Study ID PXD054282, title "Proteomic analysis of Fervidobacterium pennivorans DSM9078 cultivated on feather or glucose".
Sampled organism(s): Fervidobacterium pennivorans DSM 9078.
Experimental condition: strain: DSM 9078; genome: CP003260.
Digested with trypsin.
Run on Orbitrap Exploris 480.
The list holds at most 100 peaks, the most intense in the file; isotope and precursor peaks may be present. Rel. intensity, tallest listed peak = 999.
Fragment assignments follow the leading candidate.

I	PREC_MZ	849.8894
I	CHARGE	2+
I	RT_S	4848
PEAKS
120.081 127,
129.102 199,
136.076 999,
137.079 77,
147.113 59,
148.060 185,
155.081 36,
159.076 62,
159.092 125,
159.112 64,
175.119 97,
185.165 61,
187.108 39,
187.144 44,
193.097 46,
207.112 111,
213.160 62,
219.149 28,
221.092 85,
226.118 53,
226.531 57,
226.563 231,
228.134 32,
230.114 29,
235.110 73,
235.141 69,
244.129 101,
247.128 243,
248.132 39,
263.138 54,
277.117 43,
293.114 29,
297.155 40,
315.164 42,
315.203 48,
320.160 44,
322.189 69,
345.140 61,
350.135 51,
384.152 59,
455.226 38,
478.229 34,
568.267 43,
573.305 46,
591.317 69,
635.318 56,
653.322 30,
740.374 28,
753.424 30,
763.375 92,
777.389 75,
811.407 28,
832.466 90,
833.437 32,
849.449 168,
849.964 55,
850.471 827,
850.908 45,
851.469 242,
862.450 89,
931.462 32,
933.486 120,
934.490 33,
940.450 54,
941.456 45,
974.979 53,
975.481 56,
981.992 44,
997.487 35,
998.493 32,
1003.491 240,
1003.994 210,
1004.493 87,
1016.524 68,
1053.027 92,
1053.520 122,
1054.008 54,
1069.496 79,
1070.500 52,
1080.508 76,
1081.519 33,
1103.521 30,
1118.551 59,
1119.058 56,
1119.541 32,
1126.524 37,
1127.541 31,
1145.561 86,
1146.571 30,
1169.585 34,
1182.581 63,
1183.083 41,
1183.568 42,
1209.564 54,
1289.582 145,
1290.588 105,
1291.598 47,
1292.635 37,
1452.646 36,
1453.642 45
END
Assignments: y1 +E at 148.060, y2 +V at 247.128, b2 +YA at 235.110, b3 +D at 350.135, b4 +K at 478.229, b5 +L at 591.317, b6 +W at 777.389, b7 +Y at 940.450, b8 +E at 1069.496, b10 +YG at 1289.582, b11 +Y at 1452.646, b5-H2O at 573.305, a2 at 207.112, int(ADK) at 315.164, int(GYV) at 320.160, int(YGY) at 384.152, imm(Y) at 136.076, imm(W) at 159.092, imm(Y) isotope at 137.079, y2 isotope at 248.132, b7 isotope at 941.456, b8 isotope at 1070.500, b10 isotope at 1290.588, b10 2nd isotope at 1291.598, b11 isotope at 1453.642
Proposed peptide: YADKLWYEYGYVE (high)
PTMs: none; Theoretical neutral mass: 1697.7613 Da; Error: +1.7 ppm; Intensity explained: 33%; Bond coverage: 10 of 12; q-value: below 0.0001; From protein: Fe-S oxidoreductase (Ferpe_0414, H9UAL1); Position in protein: 437-449; Taxon: Fervidobacterium pennivorans; Observed mass: 1697.764 Da; Residues whose order the peaks leave open: Y1-A2, Y9-G10